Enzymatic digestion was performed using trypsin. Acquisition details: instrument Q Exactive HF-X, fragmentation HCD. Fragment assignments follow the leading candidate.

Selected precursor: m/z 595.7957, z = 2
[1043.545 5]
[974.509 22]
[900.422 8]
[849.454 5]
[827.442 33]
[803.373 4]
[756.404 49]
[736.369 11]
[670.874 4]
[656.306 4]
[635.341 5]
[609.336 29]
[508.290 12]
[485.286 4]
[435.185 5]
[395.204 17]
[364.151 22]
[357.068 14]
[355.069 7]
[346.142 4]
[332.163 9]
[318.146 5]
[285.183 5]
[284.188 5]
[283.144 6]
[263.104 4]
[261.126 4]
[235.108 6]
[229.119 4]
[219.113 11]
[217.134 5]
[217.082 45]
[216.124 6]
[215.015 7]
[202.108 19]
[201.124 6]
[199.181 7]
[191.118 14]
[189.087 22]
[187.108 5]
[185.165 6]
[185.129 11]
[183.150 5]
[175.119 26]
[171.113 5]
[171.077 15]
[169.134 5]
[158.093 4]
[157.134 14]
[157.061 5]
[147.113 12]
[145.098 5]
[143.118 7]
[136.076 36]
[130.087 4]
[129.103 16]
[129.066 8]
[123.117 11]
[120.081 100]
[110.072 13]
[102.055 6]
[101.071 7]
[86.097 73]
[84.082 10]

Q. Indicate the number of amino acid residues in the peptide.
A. The peptide has 10 residues.

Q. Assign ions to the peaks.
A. 175.12 y1 +R | 395.20 y3 +GY | 508.29 y4 +L | 609.34 y5 +T | 756.40 y6 +F | 827.44 y7 +A | 974.51 y8 +F | 217.08 b2 +TD | 364.15 b3 +F | 435.19 b4 +A | 158.09 y1-NH3 | 346.14 b3-H2O | 189.09 a2 | 143.12 internal-LG-CO | 171.11 internal-LG | 191.12 internal-FA-CO | 219.11 internal-FA | 235.11 internal-DF-CO | 263.10 internal-DF | 86.10 immonium L/I | 120.08 immonium F | 136.08 immonium Y

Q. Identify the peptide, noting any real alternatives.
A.
- TDFAFTLGYR - confident

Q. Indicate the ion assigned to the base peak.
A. The identity of the m/z 120.081 peak is immonium F: the immonium ion of phenylalanine.